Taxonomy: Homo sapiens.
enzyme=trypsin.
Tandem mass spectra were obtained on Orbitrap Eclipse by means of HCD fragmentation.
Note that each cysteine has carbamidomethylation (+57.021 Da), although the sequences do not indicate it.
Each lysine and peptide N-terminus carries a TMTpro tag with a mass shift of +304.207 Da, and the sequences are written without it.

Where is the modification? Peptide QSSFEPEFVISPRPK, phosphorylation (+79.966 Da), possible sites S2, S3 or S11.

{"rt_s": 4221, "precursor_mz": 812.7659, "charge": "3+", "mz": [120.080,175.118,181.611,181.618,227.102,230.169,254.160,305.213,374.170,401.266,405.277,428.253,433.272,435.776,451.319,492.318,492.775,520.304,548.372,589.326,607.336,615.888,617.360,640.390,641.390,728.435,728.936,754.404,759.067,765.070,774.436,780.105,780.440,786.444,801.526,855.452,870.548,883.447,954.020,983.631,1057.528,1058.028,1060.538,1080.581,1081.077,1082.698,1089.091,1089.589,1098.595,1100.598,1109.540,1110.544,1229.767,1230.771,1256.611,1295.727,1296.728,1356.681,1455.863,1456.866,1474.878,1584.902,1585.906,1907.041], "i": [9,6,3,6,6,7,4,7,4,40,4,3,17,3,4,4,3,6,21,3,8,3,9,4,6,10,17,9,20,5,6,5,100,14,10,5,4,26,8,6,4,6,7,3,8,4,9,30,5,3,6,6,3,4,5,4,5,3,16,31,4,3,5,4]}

There is a fit between b3 at 607.336, b4 at 754.404 and b5 at 883.447 and S11, and none between b3 at 607.336, b4 at 754.404 and b5 at 883.447 and S3. What is seen for b3 at 607.336, b4 at 754.404 and b5 at 883.447 fits S11 and does not fit S2. With the modification at S11, the peptide reads QSSFEPEFVIS[Phospho]PRPK.

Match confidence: 0.99
Peak identities:
  451.32 y1
  548.37 y2
  801.53 y4
  401.27 y4²⁺
  433.27 b1
  520.30 b2
  607.34 b3
  754.40 b4
  883.45 b5
  1109.54 b7
  1256.61 b8
  870.55 y5-H3PO4
  435.78 y5-H3PO4²⁺
  983.63 y6-H3PO4
  1082.70 y7-H3PO4
  1229.77 y8-H3PO4
  1455.86 y10-H3PO4
  728.44 y10-H3PO4²⁺
  1584.90 y11-H3PO4
  589.33 b3-H2O
  405.28 a1
  855.45 a5
  780.11 p-H3PO4³⁺
  374.17 int(FEP)
  120.08 Imm-F
  305.21 intact tag
  728.94 y10-H3PO4²⁺ 13C
  1110.54 b7 13C
  1230.77 y8-H3PO4 13C
  1585.91 y11-H3PO4 13C